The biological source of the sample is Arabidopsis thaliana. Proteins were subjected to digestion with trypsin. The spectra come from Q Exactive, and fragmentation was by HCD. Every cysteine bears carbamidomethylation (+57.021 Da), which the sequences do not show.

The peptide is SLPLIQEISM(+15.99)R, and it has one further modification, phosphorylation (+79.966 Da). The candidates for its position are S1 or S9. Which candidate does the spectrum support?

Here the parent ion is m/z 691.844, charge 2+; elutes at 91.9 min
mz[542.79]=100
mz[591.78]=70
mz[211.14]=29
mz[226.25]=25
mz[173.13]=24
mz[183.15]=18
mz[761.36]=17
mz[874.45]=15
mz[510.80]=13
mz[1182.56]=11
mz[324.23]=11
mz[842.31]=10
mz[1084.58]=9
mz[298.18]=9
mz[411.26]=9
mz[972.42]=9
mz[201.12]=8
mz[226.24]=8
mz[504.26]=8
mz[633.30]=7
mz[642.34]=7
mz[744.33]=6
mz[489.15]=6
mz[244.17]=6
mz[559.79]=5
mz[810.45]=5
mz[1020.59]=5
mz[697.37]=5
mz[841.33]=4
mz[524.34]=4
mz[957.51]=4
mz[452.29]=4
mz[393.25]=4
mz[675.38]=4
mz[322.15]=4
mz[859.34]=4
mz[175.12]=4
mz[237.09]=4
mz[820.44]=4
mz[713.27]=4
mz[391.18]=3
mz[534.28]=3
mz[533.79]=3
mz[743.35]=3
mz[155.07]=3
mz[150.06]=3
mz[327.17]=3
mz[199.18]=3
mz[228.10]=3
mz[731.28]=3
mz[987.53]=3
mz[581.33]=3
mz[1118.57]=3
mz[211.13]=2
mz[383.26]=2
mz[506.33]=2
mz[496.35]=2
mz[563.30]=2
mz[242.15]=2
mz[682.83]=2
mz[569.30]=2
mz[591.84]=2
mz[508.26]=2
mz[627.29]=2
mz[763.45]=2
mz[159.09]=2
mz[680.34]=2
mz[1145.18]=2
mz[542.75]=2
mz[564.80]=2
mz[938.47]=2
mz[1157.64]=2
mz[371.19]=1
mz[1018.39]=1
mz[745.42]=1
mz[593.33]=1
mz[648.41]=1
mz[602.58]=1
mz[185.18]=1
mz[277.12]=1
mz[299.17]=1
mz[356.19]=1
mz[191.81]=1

The modification is placed on S9, which gives SLPLIQEIS(+79.97)M(+15.99)R. Take b3 at 298.18, y9^2 at 591.78 and y9 at 1182.56: this evidence fits S9 and not S1.

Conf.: 0.99
Explained peaks:
ion	m/z
y9-98^2	542.79
y9^2	591.78
internal-LP	211.14
a2	173.13
internal-LP-28	183.15
y6-98	761.36
y7-98	874.45
y9	1182.56
internal-LPL	324.23
y6-17	842.31
y9-98	1084.58
b3	298.18
b4	411.26
y7	972.42
b2	201.12
y4-98	504.26
y5-98	633.30
y3	489.15
y9-64^2	559.79
y6-18	841.33
b5	524.34
internal-PLIQ	452.29
b4-18	393.25
y2	322.15
y6	859.34
y1	175.12
y5-18	713.27
y3-98	391.18
y5	731.28
y8-98	987.53
internal-PLIQE	581.33
y9-64	1118.57
a4	383.26
b5-18	506.33
a5	496.35
internal-IQ	242.15
prec-18^2	682.83
internal-IQE	371.19